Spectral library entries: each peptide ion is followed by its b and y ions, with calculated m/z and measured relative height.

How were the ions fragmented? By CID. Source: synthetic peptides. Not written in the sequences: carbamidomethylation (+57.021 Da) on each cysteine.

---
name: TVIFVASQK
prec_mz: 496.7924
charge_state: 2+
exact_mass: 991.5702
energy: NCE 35
MZ: [147.113, 201.123, 217.124, 266.658, 275.171, 314.207, 340.192, 362.203, 396.734, 433.241, 446.269, 461.276, 532.309, 560.344, 631.381, 679.377, 718.413, 792.461, 846.472, 891.530]
ab: [1, 37, 1, 1, 1, 14, 1, 20, 26, 16, 1, 7, 17, 7, 12, 44, 1, 100, 2, 1]
label: ["y1", "b2", "y4++", "y5++", "y2", "b3", "y6++", "y3", "y7++", "y4", "y8++", "b4", "y5", "b5", "b6", "y6", "b7", "y7", "b8", "y8"]

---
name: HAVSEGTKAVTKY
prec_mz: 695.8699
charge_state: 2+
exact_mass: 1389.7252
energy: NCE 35
MZ: [209.103, 291.138, 308.172, 310.176, 355.216, 395.204, 405.709, 405.740, 411.224, 434.250, 441.227, 490.762, 498.772, 510.292, 524.246, 541.285, 542.288, 581.268, 581.329, 591.822, 605.333, 627.340, 682.315, 709.424, 810.410, 810.472, 867.493, 881.448, 980.516, 996.536, 1081.564, 1083.568, 1182.636, 1209.659, 1253.674]
ab: [13, 1, 9, 6, 1, 2, 1, 1, 10, 1, 1, 2, 1, 5, 7, 5, 1, 10, 10, 2, 100, 13, 3, 2, 10, 10, 12, 4, 38, 4, 15, 32, 39, 1, 5]
label: ["b2", "b6++", "b3", "y2", "y6++", "b4", "b8++", "y7++", "y3", "y8++", "b9++", "b10++", "y9++", "y4", "b5", "b11++", "y10++", "b6", "y5", "y11++", "b12++", "y12++", "b7", "y6", "b8", "y7", "y8", "b9", "b10", "y9", "b11", "y10", "y11", "b12", "y12"]

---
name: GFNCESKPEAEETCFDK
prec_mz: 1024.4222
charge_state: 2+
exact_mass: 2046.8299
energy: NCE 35
MZ: [319.140, 409.208, 479.171, 500.208, 525.221, 560.740, 564.729, 569.239, 608.213, 613.256, 625.261, 670.286, 677.303, 689.783, 695.245, 740.306, 785.341, 799.329, 820.322, 823.340, 893.856, 920.393, 922.377, 928.372, 951.369, 995.911, 999.409, 1049.436, 1120.473, 1128.451, 1225.504, 1249.515, 1353.599, 1378.558, 1440.631, 1479.606, 1569.674, 1639.636, 1729.704, 1786.705, 1843.747, 1901.732]
ab: [1, 3, 3, 3, 1, 1, 1, 7, 4, 1, 1, 11, 3, 1, 5, 1, 1, 10, 1, 6, 1, 1, 12, 7, 6, 1, 11, 4, 3, 2, 100, 6, 9, 7, 16, 3, 3, 2, 1, 2, 1, 3]
label: ["b3", "y3", "b4", "y8++", "b9++", "b10++", "y9++", "y4", "b5", "y10++", "b11++", "y5", "y11++", "b12++", "b6", "b13++", "y13++", "y6", "b14++", "b7", "b15++", "b8", "y15++", "y7", "b16++", "y16++", "y8", "b9", "b10", "y9", "y10", "b11", "y11", "b12", "y12", "b13", "y13", "b14", "y14", "b15", "y15", "b16"]

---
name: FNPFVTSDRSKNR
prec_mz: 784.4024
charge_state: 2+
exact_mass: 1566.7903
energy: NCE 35
MZ: [262.119, 289.162, 359.171, 388.212, 417.257, 431.728, 482.252, 504.289, 506.240, 531.786, 576.278, 605.308, 605.320, 640.325, 653.847, 660.390, 697.347, 706.356, 710.868, 775.417, 793.388, 862.449, 908.415, 963.497, 1062.565, 1064.516, 1151.548, 1209.633, 1279.643, 1306.686, 1393.686, 1420.729]
ab: [7, 2, 4, 1, 4, 1, 2, 27, 6, 4, 1, 10, 10, 1, 77, 62, 2, 10, 5, 100, 1, 2, 13, 5, 2, 9, 3, 1, 6, 1, 18, 1]
label: ["b2", "y2", "b3", "y6++", "y3", "y7++", "y8++", "y4", "b4", "y9++", "b10++", "b5", "y10++", "b11++", "y11++", "y5", "b12++", "b6", "y12++", "y6", "b7", "y7", "b8", "y8", "y9", "b9", "b10", "y10", "b11", "y11", "b12", "y12"]

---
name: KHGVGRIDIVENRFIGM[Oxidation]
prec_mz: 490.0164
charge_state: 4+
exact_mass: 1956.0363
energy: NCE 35
MZ: [141.422, 166.053, 212.463, 223.075, 240.140, 250.157, 266.161, 288.500, 318.190, 320.168, 323.183, 326.194, 336.159, 359.217, 374.732, 377.189, 402.231, 422.251, 432.246, 440.246, 479.272, 483.227, 492.279, 493.598, 538.322, 545.628, 602.844, 605.300, 610.321, 635.374, 639.328, 659.865, 661.842, 739.893, 748.458, 753.371, 768.404, 811.450, 817.938, 846.448, 882.414, 1094.566, 1209.593]
ab: [1, 24, 1, 97, 1, 1, 2, 1, 1, 1, 1, 1, 13, 13, 2, 8, 27, 2, 6, 11, 5, 9, 1, 1, 49, 1, 18, 10, 100, 1, 7, 5, 1, 1, 2, 18, 1, 4, 1, 1, 11, 1, 1]
label: ["b4+++", "y1", "b6+++", "y2", "b5++", "b7+++", "b2", "b8+++", "b6++", "y5++", "b3", "b9+++", "y3", "b10+++", "b7++", "y6++", "b11+++", "b4", "b8++", "b12+++", "b5", "y4", "b13+++", "y12+++", "b10++", "y14+++", "b11++", "y10++", "y16+++", "b6", "y5", "b12++", "y11++", "y12++", "b7", "y6", "y13++", "b14++", "y14++", "y15++", "y7", "y9", "y10"]

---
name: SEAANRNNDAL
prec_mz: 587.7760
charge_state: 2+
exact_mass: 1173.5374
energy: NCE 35
MZ: [203.139, 217.082, 288.119, 318.166, 359.156, 372.175, 408.702, 429.197, 432.209, 444.220, 473.199, 479.739, 486.710, 522.229, 544.260, 546.252, 629.300, 702.353, 743.343, 816.396, 857.386, 887.433, 958.470, 972.413, 1043.450]
ab: [12, 22, 15, 6, 8, 1, 1, 3, 5, 1, 5, 38, 53, 100, 3, 12, 16, 12, 11, 28, 17, 22, 28, 34, 7]
label: ["y2", "b2", "b3", "y3", "b4", "b7++", "y7++", "b8++", "y4", "y8++", "b5", "y9++", "b9++", "b10++", "y10++", "y5", "b6", "y6", "b7", "y7", "b8", "y8", "y9", "b9", "b10"]

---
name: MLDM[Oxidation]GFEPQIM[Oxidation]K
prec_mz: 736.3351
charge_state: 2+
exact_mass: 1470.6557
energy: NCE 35
MZ: [245.132, 294.148, 360.159, 381.197, 407.232, 483.242, 507.194, 535.291, 556.759, 564.216, 614.273, 632.344, 670.815, 711.284, 761.386, 840.327, 908.455, 937.379, 965.476, 1065.438, 1112.511, 1178.522, 1227.538, 1325.557, 1340.622]
ab: [2, 10, 6, 1, 8, 1, 7, 2, 6, 4, 31, 100, 7, 15, 28, 50, 12, 1, 26, 8, 9, 15, 12, 8, 1]
label: ["b2", "y2", "b3", "y6++", "y3", "y8++", "b4", "y4", "y9++", "b5", "y10++", "y5", "y11++", "b6", "y6", "b7", "y7", "b8", "y8", "b9", "y9", "b10", "y10", "b11", "y11"]

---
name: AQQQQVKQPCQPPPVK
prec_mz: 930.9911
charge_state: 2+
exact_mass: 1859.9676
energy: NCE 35
MZ: [328.162, 343.234, 440.287, 456.220, 470.254, 537.340, 584.279, 639.355, 662.825, 665.398, 683.347, 703.385, 711.351, 767.414, 808.404, 811.442, 825.429, 831.443, 857.938, 895.473, 922.482, 939.501, 1036.553, 1050.540, 1178.635, 1196.584, 1277.703, 1324.643, 1405.762, 1421.695, 1518.748, 1533.821, 1661.879, 1714.869]
ab: [2, 4, 14, 3, 1, 50, 8, 1, 1, 8, 19, 1, 1, 3, 2, 6, 3, 9, 5, 7, 100, 17, 2, 23, 51, 5, 18, 45, 9, 4, 1, 2, 1, 1]
label: ["b3", "y3", "y4", "b4", "b8++", "y5", "b5", "y11++", "b11++", "y6", "b6", "y12++", "b12++", "y13++", "b14++", "b7", "y7", "y14++", "b15++", "y15++", "y8", "b8", "b9", "y9", "y10", "b10", "y11", "b11", "y12", "b12", "b13", "y13", "y14", "b15"]

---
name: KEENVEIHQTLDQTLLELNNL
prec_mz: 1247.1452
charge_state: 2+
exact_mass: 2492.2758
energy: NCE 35
MZ: [360.188, 387.187, 473.272, 501.230, 600.299, 602.314, 604.799, 661.341, 715.398, 718.854, 729.341, 782.884, 826.436, 828.483, 833.408, 842.425, 889.950, 929.530, 946.492, 947.499, 979.484, 997.034, 1011.013, 1054.055, 1057.589, 1067.555, 1107.543, 1118.576, 1124.576, 1172.616, 1181.598, 1208.591, 1285.700, 1321.675, 1386.747, 1436.702, 1514.806, 1564.760, 1651.865, 1665.808, 1764.949, 1778.892, 1891.976, 1893.992, 1993.060]
ab: [1, 3, 6, 2, 12, 9, 1, 1, 10, 1, 16, 8, 2, 8, 3, 39, 14, 14, 36, 8, 49, 11, 58, 10, 23, 100, 52, 5, 71, 47, 91, 25, 3, 32, 7, 80, 9, 26, 52, 19, 23, 36, 45, 11, 2]
label: ["y3", "b3", "y4", "b4", "b5", "y5", "b10++", "b11++", "y6", "b12++", "b6", "b13++", "y14++", "y7", "b14++", "b7", "b15++", "y8", "b16++", "y16++", "b8", "y17++", "b17++", "y18++", "y9", "b18++", "b9", "y19++", "b19++", "y10", "b20++", "b10", "y11", "b11", "y12", "b12", "y13", "b13", "y14", "b14", "y15", "b15", "b16", "y16", "y17"]

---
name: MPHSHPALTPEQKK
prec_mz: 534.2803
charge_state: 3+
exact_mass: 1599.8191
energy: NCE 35
MZ: [202.137, 227.099, 229.101, 266.658, 275.208, 295.629, 315.184, 344.155, 365.708, 366.159, 379.674, 403.266, 422.250, 436.216, 457.769, 486.740, 506.295, 532.309, 574.825, 590.250, 599.787, 618.341, 629.362, 663.817, 686.870, 687.303, 727.864, 730.409, 735.397, 758.340, 843.493, 871.424, 914.531, 972.472, 1011.583, 1148.642, 1198.567, 1235.674, 1326.626]
ab: [1, 5, 6, 1, 2, 2, 28, 11, 32, 32, 36, 6, 13, 18, 7, 33, 84, 1, 11, 28, 8, 26, 90, 5, 77, 63, 13, 37, 100, 5, 42, 4, 3, 7, 7, 1, 1, 1, 1]
label: ["y3++", "b4++", "b2", "y4++", "y2", "b5++", "y5++", "b6++", "y6++", "b3", "b7++", "y3", "y7++", "b8++", "y8++", "b9++", "y9++", "y4", "y10++", "b5", "b11++", "y11++", "y5", "b12++", "y12++", "b6", "b13++", "y6", "y13++", "b7", "y7", "b8", "y8", "b9", "y9", "y10", "b11", "y11", "b12"]

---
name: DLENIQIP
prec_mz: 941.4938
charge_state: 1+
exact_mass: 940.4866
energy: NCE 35
MZ: [357.213, 358.161, 470.297, 472.204, 584.340, 585.288, 713.346, 713.383, 826.430, 826.467]
ab: [1, 1, 1, 1, 1, 3, 5, 5, 100, 100]
label: ["y3", "b3", "y4", "b4", "y5", "b5", "b6", "y6", "b7", "y7"]

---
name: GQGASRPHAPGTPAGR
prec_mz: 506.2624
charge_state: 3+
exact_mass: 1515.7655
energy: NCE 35
MZ: [152.092, 175.119, 186.087, 200.619, 232.140, 243.109, 251.143, 279.143, 303.178, 314.146, 327.670, 328.180, 363.698, 396.199, 400.230, 401.178, 431.718, 432.228, 480.244, 480.754, 501.278, 557.279, 558.299, 559.279, 602.321, 637.839, 643.323, 655.352, 666.350, 671.834, 726.389, 730.379, 791.391, 862.428, 863.448, 960.501, 1117.550]
ab: [1, 1, 5, 1, 1, 1, 1, 1, 1, 1, 1, 19, 4, 6, 6, 1, 42, 42, 3, 3, 1, 1, 5, 4, 14, 5, 1, 32, 100, 1, 2, 1, 3, 10, 4, 1, 1]
label: ["y3++", "y1", "b2", "y4++", "y2", "b3", "y5++", "b6++", "y3", "b4", "b7++", "y7++", "y8++", "b8++", "y4", "b5", "b9++", "y9++", "b10++", "y10++", "y5", "b6", "y6", "b12++", "y12++", "y13++", "b14++", "y7", "y14++", "b15++", "y8", "y15++", "b8", "b9", "y9", "y10", "b12"]

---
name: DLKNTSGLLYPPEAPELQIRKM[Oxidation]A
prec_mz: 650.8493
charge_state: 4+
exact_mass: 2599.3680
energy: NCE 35
MZ: [183.096, 229.118, 236.132, 237.090, 261.147, 292.509, 330.172, 357.213, 365.185, 391.553, 415.224, 434.568, 438.260, 466.919, 471.256, 471.766, 521.286, 551.308, 553.298, 553.624, 572.304, 591.319, 601.824, 634.370, 659.336, 677.031, 699.874, 710.714, 716.357, 746.071, 748.401, 748.728, 762.429, 788.769, 791.426, 829.441, 829.932, 837.781, 863.438, 875.513, 886.474, 942.525, 971.527, 1004.556, 1040.552, 1065.567, 1101.609, 1105.589, 1118.602, 1122.588, 1172.646, 1301.688]
ab: [1, 1, 1, 1, 1, 1, 1, 1, 1, 1, 2, 1, 1, 1, 1, 10, 1, 1, 12, 12, 1, 3, 3, 1, 1, 1, 10, 1, 2, 1, 100, 100, 1, 1, 1, 24, 24, 1, 1, 1, 6, 10, 1, 1, 1, 1, 1, 5, 1, 1, 1, 1]
label: ["y3++", "b2", "b4++", "y2", "y4++", "y7+++", "b6++", "b3", "y3", "y10+++", "b8++", "y11+++", "y7++", "y12+++", "b4", "b9++", "y4", "y9++", "b10++", "y14+++", "b5", "y15+++", "b11++", "y5", "b6", "y18+++", "y12++", "y19+++", "b7", "b20+++", "y13++", "y20+++", "y6", "b21+++", "y21+++", "b8", "y14++", "b22+++", "b16++", "y7", "y15++", "b9", "y17++", "y8", "b19++", "y19++", "y9", "b10", "b20++", "y20++", "y10", "y11"]

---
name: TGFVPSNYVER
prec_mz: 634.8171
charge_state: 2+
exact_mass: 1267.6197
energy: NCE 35
MZ: [304.162, 306.145, 384.188, 403.230, 405.213, 432.714, 482.248, 502.266, 555.783, 566.293, 584.293, 589.298, 680.336, 703.341, 767.368, 864.421, 866.404, 963.489, 965.473, 1094.515, 1110.558, 1167.579]
ab: [1, 27, 1, 1, 23, 5, 7, 1, 2, 1, 1, 1, 1, 1, 2, 100, 2, 7, 1, 1, 1, 1]
label: ["y2", "b3", "y6++", "y3", "b4", "y7++", "y8++", "b5", "y9++", "y4", "y10++", "b6", "y5", "b7", "y6", "y7", "b8", "y8", "b9", "b10", "y9", "y10"]